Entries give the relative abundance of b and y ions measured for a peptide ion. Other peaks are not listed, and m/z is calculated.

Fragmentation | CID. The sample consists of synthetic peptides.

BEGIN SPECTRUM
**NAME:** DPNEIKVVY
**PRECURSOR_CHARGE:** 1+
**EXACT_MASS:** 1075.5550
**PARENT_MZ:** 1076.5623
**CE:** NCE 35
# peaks
961.54 (86) <y8+>
895.49 (100) <b8+>
864.48 (6) <y7+>
796.42 (54) <b7+>
750.44 (3) <y6+>
697.35 (8) <b6+>
621.40 (5) <y5+>
569.26 (39) <b5+>
508.31 (8) <y4+>
456.17 (15) <b4+>
327.13 (3) <b3+>
END SPECTRUM

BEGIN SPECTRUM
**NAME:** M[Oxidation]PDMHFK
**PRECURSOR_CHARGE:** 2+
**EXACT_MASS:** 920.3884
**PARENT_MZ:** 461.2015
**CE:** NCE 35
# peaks
775.29 (71) <b6+>
774.36 (71) <y6+>
677.31 (100) <y5+>
628.22 (64) <b5+>
562.28 (50) <y4+>
491.16 (7) <b4+>
431.24 (57) <y3+>
388.15 (21) <b6++>
387.68 (29) <y6++>
360.12 (29) <b3+>
339.16 (14) <y5++>
294.18 (64) <y2+>
245.10 (43) <b2+>
147.11 (43) <y1+>
END SPECTRUM

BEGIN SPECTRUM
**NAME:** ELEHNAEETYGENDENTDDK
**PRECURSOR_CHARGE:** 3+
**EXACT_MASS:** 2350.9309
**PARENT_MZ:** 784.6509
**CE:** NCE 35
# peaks
1402.58 (3) <b12+>
1400.54 (3) <y12+>
1299.50 (12) <y11+>
1273.53 (5) <b11+>
1216.51 (27) <b10+>
1136.43 (100) <y10+>
1103.42 (28) <b19++>
1079.41 (17) <y9+>
1055.41 (5) <y18++>
1053.45 (30) <b9+>
1045.91 (25) <b18++>
990.89 (2) <y17++>
988.39 (25) <b17++>
952.40 (25) <b8+>
950.37 (53) <y8+>
937.87 (38) <b16++>
880.85 (44) <b15++>
836.33 (34) <y7+>
829.82 (3) <y14++>
823.36 (14) <b7+>
816.33 (22) <b14++>
765.30 (11) <y13++>
758.81 (28) <b13++>
721.30 (23) <y6+>
701.79 (64) <b12++>
700.78 (23) <y12++>
650.25 (31) <y11++>
637.27 (33) <b11++>
623.28 (5) <b5+>
608.76 (33) <b10++>
592.26 (31) <y5+>
568.72 (34) <y10++>
540.21 (9) <y9++>
527.23 (28) <b9++>
509.24 (8) <b4+>
478.21 (25) <y4+>
476.70 (5) <b8++>
475.69 (5) <y8++>
377.17 (14) <y3+>
262.14 (9) <y2+>
END SPECTRUM

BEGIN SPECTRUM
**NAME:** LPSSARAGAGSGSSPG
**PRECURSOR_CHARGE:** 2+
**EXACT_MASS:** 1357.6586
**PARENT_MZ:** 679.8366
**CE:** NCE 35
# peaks
1245.58 (1) <y15+>
1186.58 (100) <b14+>
1148.53 (14) <y14+>
1099.55 (20) <b13+>
1061.50 (7) <y13+>
1012.52 (8) <b12+>
974.47 (5) <y12+>
955.50 (10) <b11+>
903.43 (9) <y11+>
868.46 (8) <b10+>
811.44 (18) <b9+>
747.33 (6) <y10+>
740.40 (7) <b8+>
642.32 (5) <b15++>
623.29 (59) <y15++>
619.27 (5) <y8+>
612.35 (16) <b6+>
593.79 (33) <b14++>
574.77 (6) <y14++>
550.28 (5) <b13++>
548.23 (8) <y7+>
531.25 (1) <y13++>
506.76 (2) <b12++>
491.21 (3) <y6+>
456.25 (2) <b5+>
404.18 (2) <y5+>
298.18 (2) <b3+>
260.12 (8) <y3+>
END SPECTRUM

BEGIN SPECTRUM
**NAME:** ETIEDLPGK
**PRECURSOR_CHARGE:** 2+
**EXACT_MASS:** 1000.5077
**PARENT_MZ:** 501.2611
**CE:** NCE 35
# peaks
771.42 (10) <y7+>
701.34 (3) <b6+>
658.34 (34) <y6+>
588.25 (2) <b5+>
529.30 (41) <y5+>
473.22 (1) <b4+>
414.27 (26) <y4+>
386.22 (16) <y7++>
301.19 (100) <y3+>
231.10 (2) <b2+>
204.13 (6) <y2+>
END SPECTRUM

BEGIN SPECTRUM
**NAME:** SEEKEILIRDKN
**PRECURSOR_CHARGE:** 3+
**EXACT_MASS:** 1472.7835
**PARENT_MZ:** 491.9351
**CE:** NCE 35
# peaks
1000.58 (2) <y8+>
942.51 (1) <b8+>
871.54 (3) <y7+>
829.43 (8) <b7+>
758.45 (8) <y6+>
716.35 (18) <b6+>
693.88 (7) <y11++>
671.37 (100) <b11++>
645.37 (21) <y5+>
629.36 (92) <y10++>
607.32 (43) <b10++>
603.26 (23) <b5+>
564.84 (43) <y9++>
549.81 (10) <b9++>
532.28 (11) <y4+>
500.79 (6) <y8++>
474.22 (85) <b4+>
471.76 (23) <b8++>
436.27 (24) <y7++>
415.22 (8) <b7++>
379.73 (10) <y6++>
376.18 (6) <y3+>
358.68 (3) <b6++>
346.12 (7) <b3+>
323.19 (5) <y5++>
302.13 (3) <b5++>
261.16 (5) <y2+>
217.08 (24) <b2+>
END SPECTRUM

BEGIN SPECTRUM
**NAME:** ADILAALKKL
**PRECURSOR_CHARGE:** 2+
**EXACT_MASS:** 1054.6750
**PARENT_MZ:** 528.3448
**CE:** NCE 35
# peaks
924.59 (10) <b9+>
869.62 (5) <y8+>
796.49 (7) <b8+>
756.53 (35) <y7+>
668.40 (35) <b7+>
643.45 (77) <y6+>
572.41 (34) <y5+>
555.31 (24) <b6+>
501.38 (21) <y4+>
492.83 (13) <y9++>
484.28 (26) <b5+>
462.80 (18) <b9++>
435.31 (100) <y8++>
413.24 (18) <b4+>
398.75 (2) <b8++>
388.29 (14) <y3+>
378.77 (12) <y7++>
322.23 (1) <y6++>
300.16 (42) <b3+>
260.20 (25) <y2+>
187.07 (4) <b2+>
END SPECTRUM

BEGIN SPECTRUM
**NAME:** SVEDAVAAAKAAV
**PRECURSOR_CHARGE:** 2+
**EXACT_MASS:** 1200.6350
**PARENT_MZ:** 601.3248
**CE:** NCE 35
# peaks
1084.56 (16) <b12+>
1015.54 (3) <y11+>
1013.53 (22) <b11+>
942.49 (7) <b10+>
886.50 (2) <y10+>
814.39 (12) <b9+>
771.47 (2) <y9+>
743.36 (8) <b8+>
700.44 (7) <y8+>
672.32 (8) <b7+>
557.81 (2) <y12++>
542.79 (100) <b12++>
530.33 (12) <y6+>
507.27 (25) <b11++>
502.21 (4) <b5+>
471.75 (3) <b10++>
459.29 (11) <y5+>
431.18 (2) <b4+>
388.26 (13) <y4+>
316.15 (1) <b3+>
260.16 (2) <y3+>
189.12 (3) <y2+>
187.11 (1) <b2+>
END SPECTRUM

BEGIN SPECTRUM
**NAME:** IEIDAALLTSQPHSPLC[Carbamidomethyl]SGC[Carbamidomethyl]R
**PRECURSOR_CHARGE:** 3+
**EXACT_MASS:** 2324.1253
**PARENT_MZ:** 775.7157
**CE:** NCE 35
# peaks
1170.51 (3) <y10+>
1155.63 (10) <b11+>
1106.53 (7) <y20++>
1073.46 (1) <y9+>
1042.01 (100) <y19++>
1027.57 (6) <b10+>
996.00 (2) <b19++>
985.46 (36) <y18++>
940.53 (10) <b9+>
936.40 (3) <y8+>
927.95 (16) <y17++>
923.97 (5) <b17++>
892.43 (38) <y16++>
856.91 (37) <y15++>
849.37 (6) <y7+>
839.49 (17) <b8+>
800.37 (57) <y14++>
752.32 (3) <y6+>
743.83 (72) <y13++>
738.89 (4) <b14++>
726.40 (19) <b7+>
695.37 (26) <b13++>
693.31 (47) <y12++>
649.79 (22) <y11++>
639.23 (2) <y5+>
613.32 (14) <b6+>
585.76 (36) <y10++>
542.28 (6) <b5+>
537.23 (7) <y9++>
471.24 (3) <b4+>
392.17 (2) <y3+>
356.22 (3) <b3+>
243.13 (8) <b2+>
END SPECTRUM

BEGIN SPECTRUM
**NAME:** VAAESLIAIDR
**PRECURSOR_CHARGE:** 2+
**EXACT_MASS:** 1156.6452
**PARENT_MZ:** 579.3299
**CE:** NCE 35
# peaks
1058.58 (6) <y10+>
987.55 (59) <y9+>
983.54 (7) <b10+>
916.51 (24) <y8+>
868.51 (24) <b9+>
787.47 (61) <y7+>
755.43 (33) <b8+>
700.44 (31) <y6+>
684.39 (44) <b7+>
587.35 (92) <y5+>
571.31 (23) <b6+>
529.80 (4) <y10++>
494.28 (18) <y9++>
474.27 (100) <y4+>
458.22 (8) <b5+>
403.23 (53) <y3+>
371.19 (19) <b4+>
290.15 (32) <y2+>
242.15 (8) <b3+>
175.12 (5) <y1+>
171.11 (5) <b2+>
END SPECTRUM

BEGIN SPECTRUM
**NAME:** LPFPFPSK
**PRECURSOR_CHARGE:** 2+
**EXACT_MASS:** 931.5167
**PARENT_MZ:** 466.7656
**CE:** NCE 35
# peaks
819.44 (9) <y7+>
786.42 (2) <b7+>
722.39 (31) <y6+>
602.33 (3) <b5+>
575.32 (45) <y5+>
478.27 (3) <y4+>
455.27 (1) <b4+>
410.22 (100) <y7++>
361.70 (36) <y6++>
358.21 (13) <b3+>
331.20 (6) <y3+>
288.16 (3) <y5++>
211.14 (11) <b2+>
END SPECTRUM

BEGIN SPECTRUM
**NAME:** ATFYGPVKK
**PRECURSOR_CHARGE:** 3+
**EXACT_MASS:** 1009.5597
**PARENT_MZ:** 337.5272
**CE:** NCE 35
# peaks
528.35 (2) <y5+>
471.33 (7) <y4+>
470.27 (13) <y8++>
419.74 (100) <y7++>
346.21 (4) <y6++>
173.09 (11) <b2+>
END SPECTRUM

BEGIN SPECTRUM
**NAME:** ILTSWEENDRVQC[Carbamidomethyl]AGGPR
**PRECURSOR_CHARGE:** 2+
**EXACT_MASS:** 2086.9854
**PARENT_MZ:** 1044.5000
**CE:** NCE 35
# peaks
1913.88 (5) <b17+>
1816.83 (5) <b16+>
1760.78 (6) <y15+>
1759.81 (7) <b15+>
1702.79 (7) <b14+>
1631.75 (3) <b13+>
1487.67 (1) <y13+>
1471.72 (25) <b12+>
1358.62 (2) <y12+>
1343.66 (8) <b11+>
1244.59 (17) <b10+>
1229.58 (5) <y11+>
1115.54 (4) <y10+>
1088.49 (18) <b9+>
1000.51 (100) <y9+>
987.96 (11) <y17++>
973.46 (4) <b8+>
957.44 (4) <b17++>
931.42 (20) <y16++>
880.89 (13) <y15++>
859.42 (5) <b7+>
851.90 (4) <b14++>
844.41 (41) <y8+>
837.38 (11) <y14++>
816.38 (4) <b13++>
745.34 (26) <y7+>
744.34 (5) <y13++>
730.38 (6) <b6+>
679.82 (35) <y12++>
672.33 (6) <b11++>
622.80 (1) <b10++>
617.28 (18) <y6+>
615.29 (26) <y11++>
601.33 (4) <b5+>
558.27 (2) <y10++>
500.76 (65) <y9++>
457.25 (8) <y5+>
415.26 (1) <b4+>
386.21 (8) <y4+>
329.19 (3) <y3+>
END SPECTRUM